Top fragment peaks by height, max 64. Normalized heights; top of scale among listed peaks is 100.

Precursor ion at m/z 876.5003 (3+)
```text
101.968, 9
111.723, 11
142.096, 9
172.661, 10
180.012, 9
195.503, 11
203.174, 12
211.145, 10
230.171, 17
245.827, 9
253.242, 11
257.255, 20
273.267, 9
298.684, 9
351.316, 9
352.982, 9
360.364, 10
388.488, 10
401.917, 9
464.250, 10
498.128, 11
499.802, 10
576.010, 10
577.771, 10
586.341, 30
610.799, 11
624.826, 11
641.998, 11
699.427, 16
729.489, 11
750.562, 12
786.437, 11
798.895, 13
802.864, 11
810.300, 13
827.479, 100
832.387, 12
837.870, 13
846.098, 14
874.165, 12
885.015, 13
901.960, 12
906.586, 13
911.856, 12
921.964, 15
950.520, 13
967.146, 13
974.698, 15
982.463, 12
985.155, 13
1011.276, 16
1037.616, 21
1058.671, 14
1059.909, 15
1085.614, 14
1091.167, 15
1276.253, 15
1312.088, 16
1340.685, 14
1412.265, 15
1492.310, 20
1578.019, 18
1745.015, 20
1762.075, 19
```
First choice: (+229.16)-LNELQPLISQLQAENAM(+15.99)LK(+229.16), probable, 90%
Bonds covered: 5 of 18
Taxon: Mytilus galloprovincialis
Measured neutral mass: 2626.479 Da
Order not fixed by the main ion series: L1-E3, P6-L7, I8-A13, E14-K19
Peak labels: 230.171 tag ion, 586.341 b3+, 699.427 b4+, 827.479 b5+, 950.520 y6+, 1037.616 b7+, 1085.614 y8-CH4SO+

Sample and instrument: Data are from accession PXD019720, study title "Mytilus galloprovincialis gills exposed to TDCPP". Sample source (organism): Mytilus galloprovincialis. Recorded for this sample: run type: fraction series; material: gills; mixed conditions: control, solvent control (acetone) and TDCPP 10 µg/L at 7 and 28 days; extract: high pH reversed-phase peptide fraction; fraction: fraction 7. Proteins were proteolysed with trypsin. The peptides were measured on LTQ Orbitrap Elite.